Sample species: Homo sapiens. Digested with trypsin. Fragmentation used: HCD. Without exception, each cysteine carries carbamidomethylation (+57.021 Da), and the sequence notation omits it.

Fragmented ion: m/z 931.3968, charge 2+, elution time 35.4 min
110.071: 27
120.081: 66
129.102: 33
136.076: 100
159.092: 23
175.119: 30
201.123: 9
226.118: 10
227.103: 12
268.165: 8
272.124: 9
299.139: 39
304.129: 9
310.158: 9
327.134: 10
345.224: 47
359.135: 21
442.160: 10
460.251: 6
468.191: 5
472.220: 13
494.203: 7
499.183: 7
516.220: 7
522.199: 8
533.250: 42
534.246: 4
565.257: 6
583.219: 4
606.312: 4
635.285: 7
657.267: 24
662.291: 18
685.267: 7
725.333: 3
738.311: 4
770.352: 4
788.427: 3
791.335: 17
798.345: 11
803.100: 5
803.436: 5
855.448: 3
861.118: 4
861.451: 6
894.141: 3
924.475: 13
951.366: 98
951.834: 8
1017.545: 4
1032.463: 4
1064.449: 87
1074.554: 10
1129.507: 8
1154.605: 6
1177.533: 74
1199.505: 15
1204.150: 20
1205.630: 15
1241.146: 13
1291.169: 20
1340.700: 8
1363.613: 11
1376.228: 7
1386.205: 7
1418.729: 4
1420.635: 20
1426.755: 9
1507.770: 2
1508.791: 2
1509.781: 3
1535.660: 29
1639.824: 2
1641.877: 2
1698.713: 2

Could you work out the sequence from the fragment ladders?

With a charge of 2+, the precursor at m/z 931.3968 amounts to 1860.779 Da as a neutral molecule.

The y series goes from the C-terminus, and its starting value is water plus a proton (19.018):
y1 175.119: +156.101 = R
y? 533.250: +358.131 = a gap of unknown composition
y? 662.291: +129.041 = E
y? 791.335: +129.044 = E
y? 951.366: +160.031 = C(+57.02)
y? 1064.449: +113.083 = L/I
y? 1177.533: +113.084 = L/I
y? 1363.613: +186.080 = W
y? 1420.635: +57.022 = G
y? 1535.660: +115.025 = D
y? 1698.713: +163.053 = Y
Delta mass, final y ion to intact peptide (MH+): 163.07 = Y

b ions read from the N-terminal end; the starting point is a proton (1.007):
b2 327.134: +326.127 = possibly Y + Y
b3 442.160: +115.026 = D
b4 499.183: +57.023 = G
b5 685.267: +186.084 = W
b6 798.345: +113.078 = L/I

These steps get as far as YYDGWLLCEE{358.131}R, leaving the gaps open. L stands for leucine or isoleucine, which have the same mass.

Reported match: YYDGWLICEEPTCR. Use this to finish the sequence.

The gap of 358.131 is PTC(cam), calculated 358.131.
The peptide's calculated mass is 1860.781 Da.

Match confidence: 99%
Annotated peaks: 136.076 immonium Y, 159.092 immonium W, 175.119 y(1), 227.103 internal EP, 299.139 a(2), 327.134 b(2), 359.135 internal DGW, 442.160 b(3), 472.220 internal DGWL, 499.183 b(4), 516.220 y(4)-NH3, 522.199 internal YDGW, 533.250 y(4), 657.267 a(5), 662.291 y(5), 685.267 b(5), 770.352 a(6), 791.335 y(6), 798.345 b(6), 951.366 y(7), 1064.449 y(8), 1177.533 y(9), 1363.613 y(10), 1420.635 y(11), 1535.660 y(12), 1698.713 y(13)